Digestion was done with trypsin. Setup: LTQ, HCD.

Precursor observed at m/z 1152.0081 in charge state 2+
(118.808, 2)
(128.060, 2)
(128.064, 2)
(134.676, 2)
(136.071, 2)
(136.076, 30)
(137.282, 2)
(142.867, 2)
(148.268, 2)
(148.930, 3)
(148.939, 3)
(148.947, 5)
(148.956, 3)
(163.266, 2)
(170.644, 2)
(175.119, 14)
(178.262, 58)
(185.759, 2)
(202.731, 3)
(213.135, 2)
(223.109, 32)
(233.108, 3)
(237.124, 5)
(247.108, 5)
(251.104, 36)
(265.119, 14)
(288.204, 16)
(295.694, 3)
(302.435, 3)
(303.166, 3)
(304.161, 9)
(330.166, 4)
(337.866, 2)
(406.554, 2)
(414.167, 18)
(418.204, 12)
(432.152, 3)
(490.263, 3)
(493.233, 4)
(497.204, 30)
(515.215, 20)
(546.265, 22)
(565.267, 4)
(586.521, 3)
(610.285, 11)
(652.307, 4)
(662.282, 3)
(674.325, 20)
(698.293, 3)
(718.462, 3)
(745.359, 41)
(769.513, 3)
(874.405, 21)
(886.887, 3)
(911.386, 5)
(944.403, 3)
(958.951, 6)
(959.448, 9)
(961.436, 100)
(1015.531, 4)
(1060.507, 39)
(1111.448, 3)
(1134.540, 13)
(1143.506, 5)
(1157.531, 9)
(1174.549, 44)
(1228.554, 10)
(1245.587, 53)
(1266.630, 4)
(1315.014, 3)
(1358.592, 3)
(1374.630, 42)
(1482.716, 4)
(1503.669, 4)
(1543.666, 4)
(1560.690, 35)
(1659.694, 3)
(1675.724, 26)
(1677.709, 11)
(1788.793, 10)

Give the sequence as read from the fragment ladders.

The precursor m/z of 1152.0081 at charge 2+ translates to a neutral mass of 2302.002 Da.

Stepping through the y ions from the C-terminus, beginning from water plus a proton (19.018):
y1 175.119: +156.101 = R
y2 304.161: +129.042 = E
y3 418.204: +114.043 = N
y4 546.265: +128.061 = Q
y5 674.325: +128.060 = Q
y6 745.359: +71.034 = A
y7 874.405: +129.046 = E
y8 961.436: +87.031 = S
y9 1060.507: +99.071 = V
y10 1174.549: +114.042 = N
y11 1245.587: +71.038 = A
y12 1374.630: +129.043 = E
y13 1503.669: +129.039 = E
y14 1560.690: +57.021 = G
y15 1675.724: +115.034 = D
y16 1788.793: +113.069 = L/I
From the last y ion to the intact peptide (MH+): 514.22 = an unread stretch

The b-ion series, read from the N-terminus, with a start of 1.007 (one proton):
b2 251.104: +250.097 = possibly S + Y
b3 414.167: +163.063 = Y
b4 515.215: +101.048 = T

Together the steps give [250.097]YTLDGEEANVSEAQQNER, with each open stretch written as its mass. Read L as L or I.

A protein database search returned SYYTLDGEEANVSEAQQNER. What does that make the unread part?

SY weighs 250.095, for the gap of 250.097.
The whole peptide comes to 2301.999 Da, against 2302.002 measured.

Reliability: 99%
Identified fragments: 136.076 = immonium Y | 175.119 = y1 | 223.109 = a2 | 237.124 = internal-YT-CO | 247.108 = internal-YT-H2O | 251.104 = b2 | 265.119 = internal-YT | 304.161 = y2 | 330.166 = internal-TLD | 414.167 = b3 | 418.204 = y3 | 493.233 = internal-YTLD | 497.204 = b4-H2O | 515.215 = b4 | 546.265 = y4 | 610.285 = b5-H2O | 674.325 = y5 | 745.359 = y6 | 874.405 = y7 | 911.386 = b8-H2O | 944.403 = y8-NH3 | 961.436 = y8 | 1060.507 = y9 | 1143.506 = parent-NH3^2 | 1157.531 = y10-NH3 | 1174.549 = y10 | 1228.554 = y11-NH3 | 1245.587 = y11 | 1374.630 = y12 | 1503.669 = y13 | 1543.666 = y14-NH3 | 1560.690 = y14 | 1675.724 = y15 | 1788.793 = y16